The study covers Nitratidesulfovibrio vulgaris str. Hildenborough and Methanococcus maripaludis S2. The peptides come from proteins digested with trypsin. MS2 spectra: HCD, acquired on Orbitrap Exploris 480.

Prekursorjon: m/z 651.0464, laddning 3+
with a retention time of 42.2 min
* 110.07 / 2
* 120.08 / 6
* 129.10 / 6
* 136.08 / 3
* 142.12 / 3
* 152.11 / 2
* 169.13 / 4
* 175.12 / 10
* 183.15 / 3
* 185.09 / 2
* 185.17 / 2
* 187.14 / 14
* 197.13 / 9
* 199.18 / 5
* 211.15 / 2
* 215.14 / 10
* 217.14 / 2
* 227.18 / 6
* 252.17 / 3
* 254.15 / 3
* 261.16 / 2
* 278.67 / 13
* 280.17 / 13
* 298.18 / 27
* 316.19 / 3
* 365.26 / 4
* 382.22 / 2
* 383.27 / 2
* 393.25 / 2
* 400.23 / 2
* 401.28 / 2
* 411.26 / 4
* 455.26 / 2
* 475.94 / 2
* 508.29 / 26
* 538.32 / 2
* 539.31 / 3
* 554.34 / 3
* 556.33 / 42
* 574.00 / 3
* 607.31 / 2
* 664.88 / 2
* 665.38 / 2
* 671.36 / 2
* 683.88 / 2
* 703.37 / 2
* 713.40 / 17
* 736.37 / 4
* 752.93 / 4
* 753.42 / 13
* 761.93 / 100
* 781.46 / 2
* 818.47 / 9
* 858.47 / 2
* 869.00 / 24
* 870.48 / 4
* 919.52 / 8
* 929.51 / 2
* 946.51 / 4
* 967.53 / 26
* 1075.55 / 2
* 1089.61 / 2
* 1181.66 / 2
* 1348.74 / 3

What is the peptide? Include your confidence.
1. LTTLPPFLVNLADPAGRR (prob. 0.99)

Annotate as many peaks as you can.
{"y(1)": 175.12, "y(5)": 556.33, "y(5)^2+": 278.67, "y(6)": 671.36, "y(12)^2+": 664.88, "y(13)^2+": 713.40, "y(14)^2+": 761.93, "y(15)^2+": 818.47, "y(16)^2+": 869.00, "y(17)^2+": 919.52, "b(2)": 215.14, "b(3)": 316.19, "y(5)-NH3": 539.31, "y(14)-H2O^2+": 752.93, "y(14)-NH3^2+": 753.42, "b(2)-H2O": 197.13, "b(3)-H2O": 298.18, "b(4)-H2O": 411.26, "a(2)": 187.14, "LP-CO internal": 183.15, "LP internal": 211.15, "FL internal": 261.16, "PAGR internal": 382.22, "LPPF internal": 455.26, "PPFLV internal": 554.34, "Imm-F": 120.08, "y(12)^2+ M+1": 665.38}

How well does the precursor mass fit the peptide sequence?
Referenced to the computed m/z of 651.0423, the error is +6.3 ppm.

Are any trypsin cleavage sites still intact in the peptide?
Yes, 1: after R17.

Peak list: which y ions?
y1, y5, y6, y12, y13, y14, y15, y16 and y17.